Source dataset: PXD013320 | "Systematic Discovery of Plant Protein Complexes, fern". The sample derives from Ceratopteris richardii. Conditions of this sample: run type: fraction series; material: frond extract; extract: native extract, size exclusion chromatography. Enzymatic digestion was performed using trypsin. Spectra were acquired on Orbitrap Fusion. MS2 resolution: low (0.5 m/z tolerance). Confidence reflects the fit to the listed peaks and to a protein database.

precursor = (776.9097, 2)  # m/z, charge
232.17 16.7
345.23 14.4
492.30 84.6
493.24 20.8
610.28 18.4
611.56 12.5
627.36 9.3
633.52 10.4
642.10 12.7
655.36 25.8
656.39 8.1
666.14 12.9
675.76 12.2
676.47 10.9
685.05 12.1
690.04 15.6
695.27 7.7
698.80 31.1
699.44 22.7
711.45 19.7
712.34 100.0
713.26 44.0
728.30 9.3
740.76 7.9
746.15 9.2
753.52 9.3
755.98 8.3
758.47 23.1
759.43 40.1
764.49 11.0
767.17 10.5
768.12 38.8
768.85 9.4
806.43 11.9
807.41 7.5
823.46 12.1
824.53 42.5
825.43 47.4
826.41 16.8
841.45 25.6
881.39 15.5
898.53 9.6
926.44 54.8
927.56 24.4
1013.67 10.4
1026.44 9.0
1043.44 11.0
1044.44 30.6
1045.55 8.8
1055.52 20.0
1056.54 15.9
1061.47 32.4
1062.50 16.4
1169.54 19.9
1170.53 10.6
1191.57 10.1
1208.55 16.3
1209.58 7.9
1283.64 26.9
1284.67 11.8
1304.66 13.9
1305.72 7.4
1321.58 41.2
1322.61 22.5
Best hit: GVINNETLGYFIGR
Confidence: near certain
Mods: none
Chemical formula: C70H109N19O21
Theoretical neutral mass: 1551.8045 Da
Error: +0.2 ppm
Backbone bonds with an ion: 11 of 13
Protein: glycine--tRNA ligase (KP509_20G009400, A0A8T2SFW8)
Position in protein: 356-369
Protein's organism: Ceratopteris richardii
Measured neutral mass: 1551.805 Da
Residues the ladder does not order: G1-V2, G13-R14
Peak assignments:
232.17: y2 +GR
345.23: y3 +I
492.30: y4 +F
655.36: y5 +Y
712.34: y6 +G
825.43: y7 +L
926.44: y8 +T
1055.52: y9 +E
1169.54: y10 +N
1283.64: y11 +N
698.80: y12²⁺ +I
627.36: b6
728.30: b7 +T
841.45: b8 +L
898.53: b9 +G
1061.47: b10 +Y
1208.55: b11 +F
1321.58: b12 +I
695.27: y6-NH3
610.28: b6-NH3
823.46: b8-H2O
881.39: b9-NH3
1043.44: b10-H2O
1044.44: b10-NH3
1191.57: b11-NH3
1304.66: b12-NH3
768.12: parent-H2O²⁺
493.24: y4 13C
656.39: y5 13C
713.26: y6 13C
826.41: y7 13C
927.56: y8 13C
1045.55: b10-NH3 13C
1056.54: y9 13C
1062.50: b10 13C
1170.53: y10 13C
1209.58: b11 13C
1284.67: y11 13C
1305.72: b12-NH3 13C
1322.61: b12 13C